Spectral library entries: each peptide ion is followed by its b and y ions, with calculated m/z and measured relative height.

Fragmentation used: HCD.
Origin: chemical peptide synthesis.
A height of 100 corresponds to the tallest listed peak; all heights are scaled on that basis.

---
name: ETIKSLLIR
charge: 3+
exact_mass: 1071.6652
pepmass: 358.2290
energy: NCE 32
peak_list:
- [144.605, 1, "y2^2"]
- [175.119, 68, "y1"]
- [201.147, 2, "y3^2"]
- [231.098, 1, "b2"]
- [288.203, 100, "y2"]
- [365.253, 5, "y6^2"]
- [401.287, 96, "y3"]
- [514.371, 14, "y4"]
- [559.309, 1, "b5"]
- [601.403, 41, "y5"]
- [729.498, 13, "y6"]

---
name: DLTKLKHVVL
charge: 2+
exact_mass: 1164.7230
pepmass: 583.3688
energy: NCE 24
peak_list:
- [132.102, 5, "y1"]
- [229.118, 7, "b2"]
- [231.170, 14, "y2"]
- [330.166, 3, "b3"]
- [330.239, 1, "y3"]
- [418.789, 2, "y7^2"]
- [458.261, 2, "b4"]
- [467.298, 8, "y4"]
- [468.287, 32, "b8^2"]
- [469.313, 10, "y8^2"]
- [517.821, 100, "b9^2"]
- [525.855, 7, "y9^2"]
- [571.345, 5, "b5"]
- [595.393, 4, "y5"]
- [699.440, 4, "b6"]
- [708.477, 5, "y6"]
- [836.572, 3, "y7"]
- [935.567, 10, "b8"]
- [937.619, 3, "y8"]

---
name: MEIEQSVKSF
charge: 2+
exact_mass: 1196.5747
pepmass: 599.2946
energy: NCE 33
peak_list:
- [166.086, 20, "y1"]
- [253.118, 17, "y2"]
- [261.090, 100, "b2"]
- [374.174, 14, "b3"]
- [381.213, 39, "y3"]
- [412.711, 1, "y7^2"]
- [469.253, 1, "y8^2"]
- [480.282, 8, "y4"]
- [503.217, 5, "b4"]
- [516.755, 1, "b9^2"]
- [567.314, 15, "y5"]
- [631.276, 1, "b5"]
- [695.372, 16, "y6"]
- [718.308, 2, "b6"]
- [817.376, 1, "b7"]
- [824.415, 39, "y7"]
- [937.499, 26, "y8"]
- [1032.503, 4, "b9"]
- [1066.542, 9, "y9"]

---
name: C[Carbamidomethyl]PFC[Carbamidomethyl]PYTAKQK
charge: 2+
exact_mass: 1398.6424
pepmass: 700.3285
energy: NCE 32
peak_list:
- [147.113, 27, "y1"]
- [258.091, 17, "b2"]
- [275.171, 16, "y2"]
- [403.266, 15, "y3"]
- [405.159, 100, "b3"]
- [418.237, 6, "y7^2"]
- [474.303, 14, "y4"]
- [498.253, 9, "y8^2"]
- [565.190, 24, "b4"]
- [571.787, 5, "y9^2"]
- [575.351, 15, "y5"]
- [620.313, 23, "y10^2"]
- [738.414, 9, "y6"]
- [825.306, 4, "b6"]
- [835.467, 99, "y7"]
- [995.498, 32, "y8"]
- [997.391, 5, "b8"]
- [1125.486, 9, "b9"]
- [1142.566, 29, "y9"]
- [1239.619, 4, "y10"]

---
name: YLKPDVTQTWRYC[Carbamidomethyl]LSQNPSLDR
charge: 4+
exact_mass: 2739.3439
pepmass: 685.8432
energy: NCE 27
peak_list:
- [175.119, 18, "y1"]
- [290.146, 5, "y2"]
- [294.161, 50, "y5^2"]
- [351.182, 6, "y6^2"]
- [403.230, 8, "y3"]
- [490.262, 16, "y4"]
- [571.280, 5, "b13^3"]
- [587.315, 100, "y5"]
- [680.672, 27, "b16^3"]
- [701.358, 38, "y6"]
- [716.398, 8, "b6"]
- [776.401, 8, "b12^2"]
- [829.416, 14, "y7"]
- [856.417, 25, "b13^2"]
- [898.431, 15, "y14^2"]
- [912.959, 22, "b14^2"]
- [956.475, 16, "b15^2"]
- [1020.504, 19, "b16^2"]
- [1077.526, 15, "b17^2"]

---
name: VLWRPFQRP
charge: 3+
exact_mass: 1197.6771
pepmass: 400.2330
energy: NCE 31
peak_list:
- [116.071, 4, "y1"]
- [213.160, 4, "b2"]
- [272.172, 4, "y2"]
- [322.679, 3, "y5^2"]
- [400.730, 5, "y6^2"]
- [493.770, 100, "y7^2"]
- [547.299, 4, "y4"]
- [550.312, 68, "y8^2"]
- [644.352, 35, "y5"]